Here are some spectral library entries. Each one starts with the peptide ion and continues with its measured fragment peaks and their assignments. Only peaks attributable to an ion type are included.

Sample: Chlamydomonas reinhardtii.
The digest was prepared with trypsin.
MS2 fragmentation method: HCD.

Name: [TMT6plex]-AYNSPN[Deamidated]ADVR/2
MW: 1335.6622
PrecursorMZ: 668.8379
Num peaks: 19
158.092 4 y1-17
175.118 24 y1
230.169 22 intact tag
257.160 6 y2-17
273.211 3 a1
274.187 100 y2
301.207 13 b1
399.150 4 int. PN[Deamidated]AD
436.274 2 a2
460.250 12 y4
464.269 9 b2
550.318 2 a3
578.314 13 b3
637.350 8 a4
665.347 13 b4
672.332 3 y6
877.423 13 b6
1036.465 2 y9
1063.483 15 b8
Assignment confidence: very strong

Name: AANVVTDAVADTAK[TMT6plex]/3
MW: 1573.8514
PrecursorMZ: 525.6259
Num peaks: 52
115.086 21 a2
143.081 23 b2
143.117 8 int. AV-28
145.097 7 int. TA-28
155.081 3 int. TA-18
158.092 4 int. AN-28
159.076 4 int. DA-28
171.112 9 int. AV
173.091 8 int. TA
173.128 3 int. VT-28
183.112 3 int. VT-18
186.087 9 int. AN
186.123 21 int. NV-28
187.071 10 int. DA
189.086 7 int. TD-28
199.071 6 int. TD-18
199.144 3 int. VV
201.123 6 int. VT
214.118 11 int. NV
217.081 20 int. TD
230.169 36 intact tag
242.149 3 int. AVA
257.123 38 b3
270.107 8 int. TDA-18
285.154 6 int. ANV
286.138 6 int. DAV
288.118 31 int. TDA
298.139 6 int. VTD-18
300.189 3 int. VVT
313.186 4 int. NVV
316.149 10 int. VTD
323.190 6 y4-18^2
328.197 17 a4
356.191 21 b4
359.156 4 int. ADTA
376.274 100 y1
387.186 18 int. VTDA
438.233 4 b5-17
447.311 76 y2
455.258 6 b5
530.347 5 y3-18
548.358 43 y3
645.375 20 y4-18
654.308 3 b7-17
663.385 36 y4
671.335 3 b7
716.411 27 y5-18
725.342 4 b8-17
734.422 27 y5
742.370 7 b8
815.481 5 y6-18
833.490 3 y6
Assignment confidence: very strong

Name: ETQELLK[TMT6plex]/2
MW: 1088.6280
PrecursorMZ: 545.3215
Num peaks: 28
203.102 4 a2
212.102 10 int. TQ-18
213.086 15 b2-18
215.138 3 int. EL-28
230.113 15 int. TQ
230.169 19 intact tag
231.097 3 b2
240.097 12 int. QE-18
243.133 3 int. EL
258.108 20 int. QE
341.144 21 b3-18
342.129 2 b3-17
353.180 4 int. QEL-18
359.155 7 b3
359.247 3 y1-17
371.191 4 int. QEL
376.274 99 y1
421.269 11 y5-18^2
470.187 10 b4-18
471.348 1 y2-18
488.197 3 b4
489.358 100 y2
602.442 50 y3
713.473 10 y4-18
731.484 30 y4
841.531 1 y5-18
842.517 5 y5-17
859.541 3 y5
Assignment confidence: very strong